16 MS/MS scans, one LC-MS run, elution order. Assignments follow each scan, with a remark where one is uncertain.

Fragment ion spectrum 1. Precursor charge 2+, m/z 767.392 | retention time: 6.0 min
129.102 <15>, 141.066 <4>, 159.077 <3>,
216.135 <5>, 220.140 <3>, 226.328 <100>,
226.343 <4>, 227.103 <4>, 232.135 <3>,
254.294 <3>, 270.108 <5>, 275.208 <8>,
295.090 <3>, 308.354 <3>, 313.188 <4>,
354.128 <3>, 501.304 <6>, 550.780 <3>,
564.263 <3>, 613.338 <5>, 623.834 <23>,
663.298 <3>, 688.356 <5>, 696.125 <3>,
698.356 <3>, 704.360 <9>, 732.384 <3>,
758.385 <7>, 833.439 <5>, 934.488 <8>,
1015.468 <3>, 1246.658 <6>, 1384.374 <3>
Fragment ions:
- y(1)-H2O, 129.102
- b(2)-H2O, 141.066
- b(2), 159.077
- b(3)-H2O, 270.108
- y(2), 275.208
- int(PSK), 313.188
- y(4), 501.304
- y(12)^2+, 623.834
- y(13)^2+, 688.356
- parent-H2O^2+, 758.385
- y(8), 833.439
- y(9), 934.488
- b(11)-H2O, 1015.468
- y(12), 1246.658
Sequence: ASEPSKTSSSAPEKK
Assignment confidence: high

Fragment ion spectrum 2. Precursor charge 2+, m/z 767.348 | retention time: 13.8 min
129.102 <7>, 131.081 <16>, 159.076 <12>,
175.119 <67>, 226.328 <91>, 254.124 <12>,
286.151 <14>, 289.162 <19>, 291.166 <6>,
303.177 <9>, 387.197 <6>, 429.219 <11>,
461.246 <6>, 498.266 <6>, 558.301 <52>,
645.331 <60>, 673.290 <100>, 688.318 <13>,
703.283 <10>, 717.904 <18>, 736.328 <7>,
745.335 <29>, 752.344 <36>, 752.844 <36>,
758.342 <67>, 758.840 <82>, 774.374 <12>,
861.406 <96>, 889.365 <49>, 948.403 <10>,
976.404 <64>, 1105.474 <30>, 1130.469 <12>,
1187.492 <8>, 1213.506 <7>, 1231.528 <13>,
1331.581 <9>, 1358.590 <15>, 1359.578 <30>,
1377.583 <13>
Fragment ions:
- a(2), 131.081
- b(2), 159.076
- y(1), 175.119
- y(2)-NH3, 286.151
- y(2), 303.177
- y(3)-NH3, 387.197
- b(5), 429.219
- y(4), 461.246
- y(5), 558.301
- y(6), 645.331
- b(7), 673.290
- y(13)^2+, 688.318
- parent-H2O^2+, 758.342
- parent-NH3^2+, 758.840
- y(7), 774.374
- y(8), 861.406
- b(9), 889.365
- a(10), 948.403
- b(10), 976.404
- y(10), 1105.474
- b(12), 1130.469
- b(13)-H2O, 1213.506
- b(13), 1231.528
- a(14), 1331.581
- y(13)-NH3, 1358.590
- b(14), 1359.578
Sequence: SAGGREDSESPGTQR
Assignment confidence: very high

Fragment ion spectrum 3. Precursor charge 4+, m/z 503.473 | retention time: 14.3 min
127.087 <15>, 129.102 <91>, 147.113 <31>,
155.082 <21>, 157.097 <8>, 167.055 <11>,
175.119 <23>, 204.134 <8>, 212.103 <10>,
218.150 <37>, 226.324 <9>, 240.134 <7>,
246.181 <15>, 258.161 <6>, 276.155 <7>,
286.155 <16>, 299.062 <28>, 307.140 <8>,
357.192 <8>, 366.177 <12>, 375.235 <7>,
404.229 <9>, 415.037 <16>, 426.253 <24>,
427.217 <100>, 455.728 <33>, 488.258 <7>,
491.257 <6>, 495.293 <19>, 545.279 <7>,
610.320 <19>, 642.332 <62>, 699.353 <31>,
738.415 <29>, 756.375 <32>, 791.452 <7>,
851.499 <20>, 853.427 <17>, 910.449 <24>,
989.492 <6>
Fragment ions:
- y(1)-H2O, 129.102
- y(1), 147.113
- y(2), 246.181
Sequence: SGKNSQEDSEDSEEKDVK
Assignment confidence: low
Likely also present: GVIKDKYGK/2 at m/z 504.30, with b(2) 157.097, y(2) 204.134, y(4) 495.293, y(5) 610.320, y(6) 738.415, y(7) 851.499

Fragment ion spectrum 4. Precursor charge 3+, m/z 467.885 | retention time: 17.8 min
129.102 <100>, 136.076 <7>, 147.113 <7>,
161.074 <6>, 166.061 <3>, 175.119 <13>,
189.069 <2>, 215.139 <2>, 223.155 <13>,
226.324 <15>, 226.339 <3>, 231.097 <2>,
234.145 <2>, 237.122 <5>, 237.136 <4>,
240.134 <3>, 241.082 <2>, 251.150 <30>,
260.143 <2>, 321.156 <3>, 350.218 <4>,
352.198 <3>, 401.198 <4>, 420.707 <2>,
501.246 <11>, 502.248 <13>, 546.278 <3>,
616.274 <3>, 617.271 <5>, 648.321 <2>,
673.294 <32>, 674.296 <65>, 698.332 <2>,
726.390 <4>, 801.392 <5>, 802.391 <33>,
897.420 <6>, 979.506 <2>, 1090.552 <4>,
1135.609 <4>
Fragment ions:
- y(1)-H2O, 129.102
- y(1), 147.113
- a(2), 161.074
- b(2), 189.069
- y(6), 726.390
Sequence: GMEETQTVQHNK
Assignment confidence: high
Likely also present: MKGDYYR/2 at m/z 466.72, with y(1) 175.119, b(2) 260.143, y(3) 501.246, y(4) 616.274, y(5) 673.294, y(6) 801.392

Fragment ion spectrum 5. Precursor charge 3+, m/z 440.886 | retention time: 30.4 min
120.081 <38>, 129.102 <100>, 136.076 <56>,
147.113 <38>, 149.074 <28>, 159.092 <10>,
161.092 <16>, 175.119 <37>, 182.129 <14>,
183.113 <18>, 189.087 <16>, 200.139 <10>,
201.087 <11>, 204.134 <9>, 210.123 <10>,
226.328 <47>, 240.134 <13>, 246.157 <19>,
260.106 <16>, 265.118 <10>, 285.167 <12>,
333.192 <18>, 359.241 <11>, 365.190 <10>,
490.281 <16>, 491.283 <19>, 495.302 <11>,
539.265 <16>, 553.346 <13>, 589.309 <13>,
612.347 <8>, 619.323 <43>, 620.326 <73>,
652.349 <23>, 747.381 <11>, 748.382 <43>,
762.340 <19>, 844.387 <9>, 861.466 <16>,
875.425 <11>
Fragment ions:
- y(1)-H2O, 129.102
- y(1), 147.113
- immonium W, 159.092
- a(2), 161.092
- b(2), 189.087
- y(6), 762.340
- y(7), 875.425
Sequence: TSEKLGEWNEK
Assignment confidence: high
Likely also present: MQEMIAR/2 at m/z 439.71, with y(1) 175.119, y(2) 246.157, b(2) 260.106, y(3) 359.241, y(4) 490.281, y(5) 619.323, y(6) 747.381

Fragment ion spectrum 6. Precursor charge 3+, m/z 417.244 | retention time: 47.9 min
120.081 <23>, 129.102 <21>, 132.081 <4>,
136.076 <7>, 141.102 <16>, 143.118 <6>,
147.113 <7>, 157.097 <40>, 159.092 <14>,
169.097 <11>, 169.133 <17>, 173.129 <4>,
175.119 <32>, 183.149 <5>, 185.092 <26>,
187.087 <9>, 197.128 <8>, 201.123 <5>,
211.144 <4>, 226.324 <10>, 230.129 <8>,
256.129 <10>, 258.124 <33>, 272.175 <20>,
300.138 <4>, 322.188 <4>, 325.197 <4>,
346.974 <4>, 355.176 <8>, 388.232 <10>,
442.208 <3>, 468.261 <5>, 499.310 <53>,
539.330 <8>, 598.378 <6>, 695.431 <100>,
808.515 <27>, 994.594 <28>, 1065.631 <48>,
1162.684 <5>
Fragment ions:
- int(PA-CO), 141.102
- a(2), 157.097
- immonium W, 159.092
- int(PA), 169.097
- int(PV-CO), 169.133
- y(1), 175.119
- int(IP-CO), 183.149
- b(2), 185.092
- int(PV), 197.128
- int(IP), 211.144
- int(AW-CO), 230.129
- b(3), 256.129
- int(AW), 258.124
- int(PAR), 325.197
- int(PAW), 355.176
- y(10)^3+, 388.232
- b(4), 442.208
- int(PAWI), 468.261
- y(4), 499.310
- y(5), 598.378
- y(6), 695.431
- y(7), 808.515
- y(8), 994.594
- y(9), 1065.631
- y(10), 1162.684
Sequence: SPAWIPVPARR
Assignment confidence: very high

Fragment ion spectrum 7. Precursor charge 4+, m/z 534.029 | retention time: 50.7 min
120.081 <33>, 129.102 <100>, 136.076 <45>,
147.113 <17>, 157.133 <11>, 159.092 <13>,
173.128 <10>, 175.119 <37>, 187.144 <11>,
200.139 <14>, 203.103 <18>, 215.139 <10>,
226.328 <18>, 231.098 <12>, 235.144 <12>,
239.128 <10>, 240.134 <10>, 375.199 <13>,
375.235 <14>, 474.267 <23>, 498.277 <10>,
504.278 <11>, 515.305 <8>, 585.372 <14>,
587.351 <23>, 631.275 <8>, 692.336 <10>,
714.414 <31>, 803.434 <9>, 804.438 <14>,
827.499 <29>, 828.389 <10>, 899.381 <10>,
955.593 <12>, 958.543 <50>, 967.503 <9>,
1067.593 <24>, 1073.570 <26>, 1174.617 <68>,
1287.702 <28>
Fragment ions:
- b(2)-H2O^2+, 120.081
- y(1), 175.119
- b(2)-NH3, 240.134
- y(4)-NH3, 498.277
- y(4), 515.305
- b(5)-NH3, 631.275
- b(7)-H2O, 828.389
- y(9), 958.543
- y(10), 1073.570
- y(11), 1174.617
- y(12), 1287.702
Sequence: QKEFDPTITDGSLSVPSRR
Assignment confidence: high

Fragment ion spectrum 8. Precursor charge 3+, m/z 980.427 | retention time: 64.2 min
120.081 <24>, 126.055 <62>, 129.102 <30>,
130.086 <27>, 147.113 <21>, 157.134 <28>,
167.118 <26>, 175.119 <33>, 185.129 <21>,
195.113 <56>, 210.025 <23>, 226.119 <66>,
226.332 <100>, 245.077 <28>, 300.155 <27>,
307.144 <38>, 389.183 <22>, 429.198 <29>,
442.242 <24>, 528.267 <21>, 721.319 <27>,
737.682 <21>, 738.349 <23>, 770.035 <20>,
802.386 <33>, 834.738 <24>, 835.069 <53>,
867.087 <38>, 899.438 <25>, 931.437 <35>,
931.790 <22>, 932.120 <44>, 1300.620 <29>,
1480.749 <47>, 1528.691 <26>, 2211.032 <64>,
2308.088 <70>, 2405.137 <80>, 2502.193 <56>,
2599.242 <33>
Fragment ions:
- immonium F, 120.081
- y(1), 175.119
- b(3), 300.155
- y(11), 1528.691
Sequence: TTPQYM[+15.9949]EGMEQVFEQC[+57.0215]QQFEEKR
Assignment confidence: very low
Lower-ranked matches: TTPQYMEGM[+15.9949]EQVFEQC[+57.0215]QQFEEKR, very low
Likely also present: ALDEVTSSQPPPPPPPPPPAQEAQESAPRLDGEEVC[+57.0215]K/4 at m/z 980.23, with y(1) 147.113, b(2) 185.129, y(2) 307.144, b(4) 429.198, b(5) 528.267, y(6) 721.319, b(9) 931.437, y(20) 2211.032, y(21) 2308.088, y(22) 2405.137, y(23) 2502.193, y(24) 2599.242

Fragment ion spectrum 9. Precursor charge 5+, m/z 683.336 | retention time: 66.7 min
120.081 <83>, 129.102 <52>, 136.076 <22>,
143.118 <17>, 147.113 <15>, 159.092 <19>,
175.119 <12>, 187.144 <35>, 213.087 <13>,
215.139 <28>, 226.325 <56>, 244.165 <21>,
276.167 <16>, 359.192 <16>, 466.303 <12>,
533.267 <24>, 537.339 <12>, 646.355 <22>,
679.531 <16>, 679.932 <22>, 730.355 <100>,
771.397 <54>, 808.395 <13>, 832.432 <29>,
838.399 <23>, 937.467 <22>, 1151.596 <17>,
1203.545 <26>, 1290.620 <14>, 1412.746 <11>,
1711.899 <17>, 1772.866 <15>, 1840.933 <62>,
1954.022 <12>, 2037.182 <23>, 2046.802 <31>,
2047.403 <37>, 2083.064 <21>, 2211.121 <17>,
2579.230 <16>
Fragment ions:
- immonium F, 120.081
- y(1)-H2O, 129.102
- y(1), 147.113
- y(2), 244.165
- parent-NH3^5+, 679.932
- y(7), 730.355
- b(12)^2+, 771.397
- b(9)-NH3, 1151.596
- b(11), 1412.746
- b(14), 1711.899
- b(15), 1840.933
- b(16), 1954.022
- b(17), 2083.064
- b(18), 2211.121
Sequence: REFKPRPQEPFELGELEQPNGGFPC[+57.0215]ASAPK
Assignment confidence: high

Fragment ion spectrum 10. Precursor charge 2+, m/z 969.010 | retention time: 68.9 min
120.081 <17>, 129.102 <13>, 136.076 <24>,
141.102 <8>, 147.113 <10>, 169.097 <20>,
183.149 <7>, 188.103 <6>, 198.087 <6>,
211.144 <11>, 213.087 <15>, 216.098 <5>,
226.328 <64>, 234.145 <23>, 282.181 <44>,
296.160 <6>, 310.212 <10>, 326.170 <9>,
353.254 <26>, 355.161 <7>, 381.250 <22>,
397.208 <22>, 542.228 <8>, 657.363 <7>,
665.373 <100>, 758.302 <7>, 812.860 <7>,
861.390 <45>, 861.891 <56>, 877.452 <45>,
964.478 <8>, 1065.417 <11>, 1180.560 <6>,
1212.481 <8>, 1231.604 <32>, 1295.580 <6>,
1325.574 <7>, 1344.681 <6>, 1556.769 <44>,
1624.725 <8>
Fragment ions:
- a(2), 141.102
- b(2), 169.097
- int(PL-CO), 183.149
- int(PL), 211.144
- int(PD), 213.087
- b(3), 282.181
- int(PLV), 310.212
- int(PDI), 326.170
- a(4), 353.254
- int(PAAD), 355.161
- b(4), 381.250
- y(7), 665.373
- y(9), 877.452
- y(13), 1231.604
- y(14), 1344.681
- y(16), 1556.769
Sequence: APLVPDIPAADPDPGPAAPR
Assignment confidence: high
Likely also present: NTPPTMDTDGSYFLYSK/2 at m/z 968.93, with y(1) 147.113, b(2) 216.098, y(2) 234.145, y(3) 397.208, y(5) 657.363, y(8) 964.478, y(10) 1180.560, y(11) 1295.580, y(14) 1624.725

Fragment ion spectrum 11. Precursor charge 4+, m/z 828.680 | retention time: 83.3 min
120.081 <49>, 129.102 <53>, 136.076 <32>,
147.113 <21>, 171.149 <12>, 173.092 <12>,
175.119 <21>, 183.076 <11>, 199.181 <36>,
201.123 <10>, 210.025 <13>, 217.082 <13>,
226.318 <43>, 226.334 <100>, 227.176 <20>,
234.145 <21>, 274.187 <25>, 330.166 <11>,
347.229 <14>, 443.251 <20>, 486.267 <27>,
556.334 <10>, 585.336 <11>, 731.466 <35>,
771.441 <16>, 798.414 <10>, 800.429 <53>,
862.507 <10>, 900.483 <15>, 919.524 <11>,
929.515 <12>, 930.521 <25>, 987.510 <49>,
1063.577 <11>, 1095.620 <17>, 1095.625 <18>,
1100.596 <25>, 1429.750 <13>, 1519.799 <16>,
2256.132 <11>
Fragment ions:
- immonium F, 120.081
- y(1)-H2O, 129.102
- y(1), 147.113
- a(2), 171.149
- b(17)^2+, 987.510
- y(9), 1095.620
- b(13), 1519.799
Sequence: VVEKDNDVLLHWAPVEEAGDPTQIFFSKK
Assignment confidence: low
Likely also present: LISEILSESVVPDVR/2 at m/z 828.46, with y(1) 175.119, b(2) 227.176, y(2) 274.187, b(4) 443.251, y(4) 486.267, b(5) 556.334, y(5) 585.336, y(7) 771.441, y(8) 900.483, y(10) 1100.596, y(13) 1429.750

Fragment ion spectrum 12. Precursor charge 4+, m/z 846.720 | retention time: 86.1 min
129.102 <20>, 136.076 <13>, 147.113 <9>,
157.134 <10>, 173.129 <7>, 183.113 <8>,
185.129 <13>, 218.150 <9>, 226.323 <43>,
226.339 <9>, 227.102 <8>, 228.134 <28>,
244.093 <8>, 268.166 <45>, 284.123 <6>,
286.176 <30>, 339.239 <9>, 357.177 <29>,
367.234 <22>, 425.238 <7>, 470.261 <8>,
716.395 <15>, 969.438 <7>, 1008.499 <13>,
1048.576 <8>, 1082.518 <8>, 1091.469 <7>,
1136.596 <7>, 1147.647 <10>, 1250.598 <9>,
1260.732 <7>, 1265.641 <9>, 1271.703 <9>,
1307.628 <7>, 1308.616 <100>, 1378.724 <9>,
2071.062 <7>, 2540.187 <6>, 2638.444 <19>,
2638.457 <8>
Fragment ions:
- y(1)-H2O, 129.102
- immonium Y, 136.076
- y(1), 147.113
- y(2), 218.150
- b(2), 228.134
- int(PLK), 339.239
- b(3), 357.177
- b(4), 470.261
- y(7), 716.395
- y(9), 1008.499
- y(10), 1136.596
- y(11), 1265.641
- y(12), 1378.724
- y(23), 2638.444
Sequence: LNEILYPPLKQEQVQVLIEKYEPNSSLAK
Assignment confidence: high

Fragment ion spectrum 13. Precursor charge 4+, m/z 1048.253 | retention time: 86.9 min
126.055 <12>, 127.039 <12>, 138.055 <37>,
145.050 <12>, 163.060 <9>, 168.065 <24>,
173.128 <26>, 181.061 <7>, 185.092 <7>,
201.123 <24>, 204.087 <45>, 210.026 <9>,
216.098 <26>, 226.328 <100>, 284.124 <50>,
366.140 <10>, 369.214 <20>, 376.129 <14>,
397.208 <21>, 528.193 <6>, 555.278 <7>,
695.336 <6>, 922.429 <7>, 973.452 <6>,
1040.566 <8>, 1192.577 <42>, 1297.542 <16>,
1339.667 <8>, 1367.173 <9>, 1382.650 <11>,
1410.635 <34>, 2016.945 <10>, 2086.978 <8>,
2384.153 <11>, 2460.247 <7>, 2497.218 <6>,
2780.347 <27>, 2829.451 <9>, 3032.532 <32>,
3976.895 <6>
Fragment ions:
- y(2)-NH3, 201.123
- b(2), 216.098
- int(PAD), 284.124
- int(PSIA), 369.214
- b(3), 376.129
- int(IPAD), 397.208
- int(PSIAAD), 555.278
- y(6), 695.336
- y(21)^2+, 1192.577
- b(11), 1297.542
- y(11), 1339.667
- b(12), 1410.635
- y(18), 2086.978
- y(21), 2384.153
- y(22), 2497.218
- y(25), 2780.347
Sequence: SQC[+57.0215]LAEIEHDNIPADLPSIAADFVEDKEVC[+57.0215]KNYAEAK
Assignment confidence: high

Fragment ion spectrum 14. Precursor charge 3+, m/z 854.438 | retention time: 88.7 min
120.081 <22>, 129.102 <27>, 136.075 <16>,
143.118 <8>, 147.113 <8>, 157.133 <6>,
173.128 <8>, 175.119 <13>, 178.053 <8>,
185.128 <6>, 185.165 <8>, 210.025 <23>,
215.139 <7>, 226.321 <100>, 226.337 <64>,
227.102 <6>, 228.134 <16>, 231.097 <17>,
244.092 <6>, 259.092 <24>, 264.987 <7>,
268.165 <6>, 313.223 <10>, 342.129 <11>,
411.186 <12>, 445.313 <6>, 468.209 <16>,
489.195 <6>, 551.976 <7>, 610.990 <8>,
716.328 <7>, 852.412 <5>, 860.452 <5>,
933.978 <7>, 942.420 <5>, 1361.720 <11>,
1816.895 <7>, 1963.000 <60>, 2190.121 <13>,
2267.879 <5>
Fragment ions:
- immonium F, 120.081
- y(1)-H2O, 129.102
- y(1), 147.113
- int(LGG), 228.134
- a(2), 231.097
- b(2), 259.092
- int(GLP), 268.165
- int(PED), 342.129
- b(4)-H2O, 411.186
- y(4), 445.313
- b(5)-H2O, 468.209
- int(PEDF), 489.195
- int(PEDFLN), 716.328
- y(12), 1361.720
- y(17), 1963.000
- y(20), 2190.121
Sequence: EELGGLPEDFLNSLEKTEDGKLK
Assignment confidence: high

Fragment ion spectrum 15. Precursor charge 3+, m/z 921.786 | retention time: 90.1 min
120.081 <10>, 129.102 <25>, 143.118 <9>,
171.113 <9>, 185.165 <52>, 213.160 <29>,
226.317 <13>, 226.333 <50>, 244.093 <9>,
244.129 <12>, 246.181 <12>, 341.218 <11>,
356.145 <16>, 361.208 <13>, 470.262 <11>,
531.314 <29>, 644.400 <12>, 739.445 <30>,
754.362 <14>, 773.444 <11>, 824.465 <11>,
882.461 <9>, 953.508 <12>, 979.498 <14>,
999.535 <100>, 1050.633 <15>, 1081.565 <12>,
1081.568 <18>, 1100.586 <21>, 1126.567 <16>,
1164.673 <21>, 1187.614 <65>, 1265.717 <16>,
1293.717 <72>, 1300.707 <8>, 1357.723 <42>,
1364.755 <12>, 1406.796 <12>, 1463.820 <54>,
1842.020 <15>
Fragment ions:
- immonium F, 120.081
- y(1)-H2O, 129.102
- y(2), 246.181
- b(9), 979.498
- b(10), 1126.567
Sequence: DNVPFHGLVFPC[+57.0215]SALGAEDNYTLVK
Assignment confidence: low

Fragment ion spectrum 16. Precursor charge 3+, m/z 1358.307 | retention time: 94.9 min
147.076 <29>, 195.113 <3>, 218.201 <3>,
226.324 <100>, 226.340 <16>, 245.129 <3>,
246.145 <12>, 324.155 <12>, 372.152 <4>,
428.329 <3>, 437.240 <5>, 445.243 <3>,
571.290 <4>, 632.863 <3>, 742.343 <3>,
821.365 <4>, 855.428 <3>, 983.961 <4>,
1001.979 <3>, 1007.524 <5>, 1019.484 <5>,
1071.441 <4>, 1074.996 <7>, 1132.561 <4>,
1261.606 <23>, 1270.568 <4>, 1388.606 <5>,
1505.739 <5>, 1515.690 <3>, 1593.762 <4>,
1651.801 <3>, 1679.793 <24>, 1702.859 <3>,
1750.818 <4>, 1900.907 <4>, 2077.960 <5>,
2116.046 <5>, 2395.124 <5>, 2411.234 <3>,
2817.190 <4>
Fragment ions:
- y(1), 147.076
- y(2), 246.145
- int(PPE), 324.155
- int(NEQ), 372.152
- int(PPEL), 437.240
- y(4), 445.243
- int(PDVMK), 571.290
- y(7)-NH3, 742.343
- b(18)^2+, 1001.979
- b(9), 1019.484
- b(10), 1132.561
- b(11), 1261.606
- b(13), 1505.739
- y(15), 1515.690
- a(15), 1651.801
- b(15), 1679.793
- b(19), 2116.046
Sequence: ADDTFEALRIEPFSSPPELPDVMKPQDSGGSANEQAVQ
Assignment confidence: high

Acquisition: Biological source: Rattus norvegicus. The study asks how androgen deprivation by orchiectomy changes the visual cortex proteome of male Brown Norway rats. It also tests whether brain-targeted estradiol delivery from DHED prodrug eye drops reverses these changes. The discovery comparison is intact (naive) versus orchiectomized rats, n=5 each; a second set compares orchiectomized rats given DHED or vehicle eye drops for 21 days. For digestion, trypsin was used. Mass spectrometer used: Orbitrap Exploris 480.